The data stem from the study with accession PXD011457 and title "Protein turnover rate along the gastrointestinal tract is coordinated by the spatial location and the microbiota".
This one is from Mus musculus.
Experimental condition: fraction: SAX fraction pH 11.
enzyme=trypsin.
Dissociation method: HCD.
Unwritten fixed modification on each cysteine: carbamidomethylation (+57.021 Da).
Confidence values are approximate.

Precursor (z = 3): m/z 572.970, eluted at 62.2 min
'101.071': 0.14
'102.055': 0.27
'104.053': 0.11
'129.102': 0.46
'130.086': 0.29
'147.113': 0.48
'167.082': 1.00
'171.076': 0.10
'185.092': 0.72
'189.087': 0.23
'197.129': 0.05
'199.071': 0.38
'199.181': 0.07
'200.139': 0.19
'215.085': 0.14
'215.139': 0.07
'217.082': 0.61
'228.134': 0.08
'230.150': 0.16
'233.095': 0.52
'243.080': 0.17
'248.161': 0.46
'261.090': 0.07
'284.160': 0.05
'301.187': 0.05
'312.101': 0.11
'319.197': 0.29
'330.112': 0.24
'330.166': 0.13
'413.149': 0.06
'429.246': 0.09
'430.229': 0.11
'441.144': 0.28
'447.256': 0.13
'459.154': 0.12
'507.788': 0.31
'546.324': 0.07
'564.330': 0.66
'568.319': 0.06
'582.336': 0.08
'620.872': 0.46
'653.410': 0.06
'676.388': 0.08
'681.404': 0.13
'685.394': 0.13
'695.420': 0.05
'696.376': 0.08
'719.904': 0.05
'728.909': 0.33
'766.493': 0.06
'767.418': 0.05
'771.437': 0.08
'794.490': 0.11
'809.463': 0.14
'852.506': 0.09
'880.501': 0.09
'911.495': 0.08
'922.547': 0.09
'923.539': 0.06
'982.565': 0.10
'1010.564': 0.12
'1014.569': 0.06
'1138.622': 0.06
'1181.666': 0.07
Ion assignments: y1 +K 147.113; y2 +T 248.161; y3 +A 319.197; y4 +Q 447.256; y5 +V 546.324; y8 +GPA 771.437; y10 +SR 1014.569; y10^2 507.788; y11^2 +L 564.330; y12^2 +I 620.872; y13^2 +E 685.394; y14^2 +S 728.909; b2 +EM 261.090; y1-18 129.102; y1-17 130.086; y2-18 230.150; y3-18 301.187; y4-18 429.246; y4-17 430.229; y13-18^2 676.388; y14-18^2 719.904; b2-18 243.080; b3-18 330.112; b4-18 459.154; a1 102.055; a2 233.095; SE-28 internal 189.087; SE-18 internal 199.071; VQ-28 internal 200.139; SE internal 217.082; VQ internal 228.134; SEI internal 330.166; imm Q 101.071; imm M 104.053
Best match: EMSEILSRGPAVQATK (0.99)
PTMs: none; Theoretical neutral mass: 1715.8876 Da; Explained intensity: 66%; Protein match: Unconventional myosin-VI (Myo6, V9GX76); Order not shown by the fragments: E1-M2, S7-R8, G9-A11